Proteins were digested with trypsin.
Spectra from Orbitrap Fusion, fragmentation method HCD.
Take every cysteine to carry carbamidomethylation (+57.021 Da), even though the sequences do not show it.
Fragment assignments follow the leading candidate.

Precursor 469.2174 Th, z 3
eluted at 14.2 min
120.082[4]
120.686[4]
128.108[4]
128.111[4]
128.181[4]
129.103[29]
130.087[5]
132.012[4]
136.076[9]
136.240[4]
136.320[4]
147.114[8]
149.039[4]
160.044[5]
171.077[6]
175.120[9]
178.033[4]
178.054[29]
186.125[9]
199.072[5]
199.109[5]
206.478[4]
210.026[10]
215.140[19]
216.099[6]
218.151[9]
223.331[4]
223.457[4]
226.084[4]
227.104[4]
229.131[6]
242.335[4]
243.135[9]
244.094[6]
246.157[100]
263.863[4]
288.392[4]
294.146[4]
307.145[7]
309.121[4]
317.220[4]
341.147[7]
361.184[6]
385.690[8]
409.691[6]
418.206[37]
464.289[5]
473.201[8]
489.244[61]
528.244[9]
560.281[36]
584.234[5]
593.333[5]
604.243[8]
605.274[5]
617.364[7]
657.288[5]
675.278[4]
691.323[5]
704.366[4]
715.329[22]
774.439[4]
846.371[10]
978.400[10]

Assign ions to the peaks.
246.157 = y2, 489.244 = y5, 418.206 = y4, 560.281 = y6, 715.329 = b7, 215.140 = a2, 846.371 = b8, 978.400 = y10, 175.120 = y1, 243.135 = b2, 186.125 = int. GK, 244.094 = int. AGD, 361.184 = y3, 229.131 = y2-NH3, 691.323 = y7

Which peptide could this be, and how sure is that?
LEGKGDDMAAGDAR (confidence 0.99)

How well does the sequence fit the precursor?
m/z (calc) = 469.2174; error = 0.0 ppm.

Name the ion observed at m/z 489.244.
The peak at m/z 489.244 belongs to y5, i.e. the last 5 residues (AGDAR), charge 1+.